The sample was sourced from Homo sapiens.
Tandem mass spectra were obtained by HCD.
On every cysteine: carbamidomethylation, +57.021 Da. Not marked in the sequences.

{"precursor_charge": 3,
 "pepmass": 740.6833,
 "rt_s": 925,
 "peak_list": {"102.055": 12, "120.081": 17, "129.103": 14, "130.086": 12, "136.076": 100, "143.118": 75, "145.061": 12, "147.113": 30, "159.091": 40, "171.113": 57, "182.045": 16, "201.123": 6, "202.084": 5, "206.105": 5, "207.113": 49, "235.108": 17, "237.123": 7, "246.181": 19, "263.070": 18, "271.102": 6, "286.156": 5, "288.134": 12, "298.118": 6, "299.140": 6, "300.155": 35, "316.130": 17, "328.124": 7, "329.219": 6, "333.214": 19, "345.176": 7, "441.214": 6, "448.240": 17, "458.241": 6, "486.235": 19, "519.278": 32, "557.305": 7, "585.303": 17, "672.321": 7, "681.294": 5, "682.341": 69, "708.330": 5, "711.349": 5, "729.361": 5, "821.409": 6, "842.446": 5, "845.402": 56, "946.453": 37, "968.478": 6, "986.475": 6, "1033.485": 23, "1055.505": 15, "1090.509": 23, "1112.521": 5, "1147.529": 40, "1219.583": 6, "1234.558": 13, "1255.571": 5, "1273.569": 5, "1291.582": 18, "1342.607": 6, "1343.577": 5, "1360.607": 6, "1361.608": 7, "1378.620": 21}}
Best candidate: [+43.0058]-LEWVSAISGSGGSTYYADSVK
Chance of being right: 0.99
Modified residues: carbamylation on the N-terminus
Monoisotopic mass: 2219.0382 Da
Precursor error: -4.6 ppm
Intensity explained: 67%
Bonds covered: 15 of 20
Protein's organism: Homo sapiens
Neutral mass: 2219.028 Da
Order taken from the database: L1-A6
What each peak is: imm Y 136.08, y6 682.34, y7 845.40, int. YA-28 207.11, y11 1147.53, imm W 159.09, y8 946.45, y5 519.28, y1 147.11, y10 1090.51, y9 1033.49, y14 1378.62, y2 246.18, y3 333.21, y13 1291.58, int. YA 235.11, y4 448.24, int. EW 316.13, a1 129.10, y12 1234.56, int. SG 145.06, y1-17 130.09, imm E 102.06, int. EW-28 288.13, int. ISGS 345.18, y14-18 isotope 1361.61, int. EW-18 298.12, y14-18 1360.61, int. IS 201.12, b9-18 968.48, int. WV 286.16, b6-18 711.35, y13-18 1273.57, b6 729.36, b7 842.45, y14-17^2+ 681.29, int. GSG 202.08